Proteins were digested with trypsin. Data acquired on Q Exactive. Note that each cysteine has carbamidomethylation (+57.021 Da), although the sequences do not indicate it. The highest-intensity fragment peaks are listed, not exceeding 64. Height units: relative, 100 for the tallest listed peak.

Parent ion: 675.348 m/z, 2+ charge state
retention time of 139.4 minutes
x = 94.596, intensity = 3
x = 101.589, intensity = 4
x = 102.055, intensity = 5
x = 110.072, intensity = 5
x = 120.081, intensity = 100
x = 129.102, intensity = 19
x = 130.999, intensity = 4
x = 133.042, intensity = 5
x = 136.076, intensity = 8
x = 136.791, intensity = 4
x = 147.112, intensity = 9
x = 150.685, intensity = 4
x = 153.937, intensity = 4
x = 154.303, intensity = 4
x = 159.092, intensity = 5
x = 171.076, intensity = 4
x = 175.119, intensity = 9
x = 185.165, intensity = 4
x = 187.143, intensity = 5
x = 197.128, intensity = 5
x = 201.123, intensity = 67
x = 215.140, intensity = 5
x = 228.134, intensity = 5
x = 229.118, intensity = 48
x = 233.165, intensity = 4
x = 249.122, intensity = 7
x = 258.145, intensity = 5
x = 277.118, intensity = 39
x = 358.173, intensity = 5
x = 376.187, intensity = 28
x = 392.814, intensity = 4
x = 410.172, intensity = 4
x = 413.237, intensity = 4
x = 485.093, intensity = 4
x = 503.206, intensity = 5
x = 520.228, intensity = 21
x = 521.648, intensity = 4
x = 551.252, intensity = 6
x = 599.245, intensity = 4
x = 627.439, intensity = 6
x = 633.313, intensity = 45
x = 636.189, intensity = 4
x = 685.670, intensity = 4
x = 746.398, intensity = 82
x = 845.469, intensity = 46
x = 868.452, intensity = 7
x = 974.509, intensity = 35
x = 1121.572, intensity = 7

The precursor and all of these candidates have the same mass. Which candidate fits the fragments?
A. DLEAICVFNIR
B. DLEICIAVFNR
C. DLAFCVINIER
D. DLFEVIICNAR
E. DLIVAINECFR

Answer: D

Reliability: confident
Identified fragments: 175.119 (y1), 520.228 (y4), 633.313 (y5), 746.398 (y6), 845.469 (y7), 974.509 (y8), 1121.572 (y9), 229.118 (b2), 376.187 (b3), 503.206 (y4-NH3), 358.173 (b3-H2O), 201.123 (a2), 249.122 (FE-CO internal), 277.118 (FE internal), 102.055 (imm E), 120.081 (imm F), 133.042 (imm C(cam))